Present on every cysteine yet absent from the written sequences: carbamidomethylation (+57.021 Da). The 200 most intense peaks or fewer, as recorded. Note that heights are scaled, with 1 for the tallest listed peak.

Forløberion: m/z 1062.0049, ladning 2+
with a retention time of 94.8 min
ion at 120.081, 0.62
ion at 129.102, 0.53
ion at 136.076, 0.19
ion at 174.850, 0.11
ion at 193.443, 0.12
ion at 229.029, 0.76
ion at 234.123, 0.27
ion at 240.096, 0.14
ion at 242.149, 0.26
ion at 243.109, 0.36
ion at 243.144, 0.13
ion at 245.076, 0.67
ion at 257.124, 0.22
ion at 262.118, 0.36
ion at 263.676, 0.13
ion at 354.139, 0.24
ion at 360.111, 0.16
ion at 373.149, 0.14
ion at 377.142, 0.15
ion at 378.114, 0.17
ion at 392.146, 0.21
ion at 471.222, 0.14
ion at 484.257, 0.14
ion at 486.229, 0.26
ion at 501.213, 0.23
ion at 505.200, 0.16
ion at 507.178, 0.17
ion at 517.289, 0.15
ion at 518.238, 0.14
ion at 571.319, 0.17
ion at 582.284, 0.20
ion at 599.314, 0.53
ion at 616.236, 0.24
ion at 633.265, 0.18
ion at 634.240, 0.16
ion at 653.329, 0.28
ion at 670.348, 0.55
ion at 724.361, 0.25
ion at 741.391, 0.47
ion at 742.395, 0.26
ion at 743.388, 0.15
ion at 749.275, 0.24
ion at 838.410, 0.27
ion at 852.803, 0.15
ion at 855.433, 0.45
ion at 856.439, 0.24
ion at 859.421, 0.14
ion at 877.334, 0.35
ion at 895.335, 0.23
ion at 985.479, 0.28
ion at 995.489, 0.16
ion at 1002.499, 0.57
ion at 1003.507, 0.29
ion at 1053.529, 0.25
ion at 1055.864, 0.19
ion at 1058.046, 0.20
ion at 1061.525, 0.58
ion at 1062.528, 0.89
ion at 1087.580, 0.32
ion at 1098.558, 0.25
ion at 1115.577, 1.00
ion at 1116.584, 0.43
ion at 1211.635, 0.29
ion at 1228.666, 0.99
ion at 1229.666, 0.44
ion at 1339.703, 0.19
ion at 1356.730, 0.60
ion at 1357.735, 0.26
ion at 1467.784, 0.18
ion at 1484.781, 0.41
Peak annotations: 378.114 y3, 895.335 y7, 243.144 b2, 486.229 b4, 599.314 b5, 670.348 b6, 741.391 b7, 855.433 b8, 1002.499 b9, 1115.577 b10, 1228.666 b11, 1356.730 b12, 1484.781 b13, 995.489 b17^2, 245.076 y2-18, 507.178 y4-18, 749.275 y6-18, 877.334 y7-18, 582.284 b5-17, 653.329 b6-17, 724.361 b7-17, 838.410 b8-17, 985.479 b9-17, 1098.558 b10-17, 1211.635 b11-17, 1339.703 b12-17, 1467.784 b13-17, 571.319 a5, 234.123 internal-NF-28, 242.149 internal-LQ, 243.109 internal-QN, 257.124 internal-QQ, 262.118 internal-NF, 377.142 internal-NFD, 392.146 internal-FDE, 471.222 internal-NENL, 505.200 internal-QNFD, 518.238 internal-QQNF, 120.081 immonium F, 742.395 b7 13C, 856.439 b8 13C, 1003.507 b9 13C, 1116.584 b10 13C, 1229.666 b11 13C, 1357.735 b12 13C
Top hit: KNENLAANFLLQQNFDED [confident, 99%]
PTMs: none | Calculated mass: 2121.9967 Da | Share of listed intensity explained: 70% | Backbone bonds with an ion: 13 of 17 | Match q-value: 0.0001 | Species: Homo sapiens | Order not shown by the fragments: K1-N2, E3-N4, N14-F15, D16-E17

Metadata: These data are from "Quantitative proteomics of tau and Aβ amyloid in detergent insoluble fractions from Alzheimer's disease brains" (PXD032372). Origin (species): Homo sapiens. Recorded for this sample: material: frontal cortex; clinical group: Alzheimer's disease. For digestion, Lys-N was used. Peptides were fragmented with HCD and the spectra were recorded on Orbitrap Eclipse.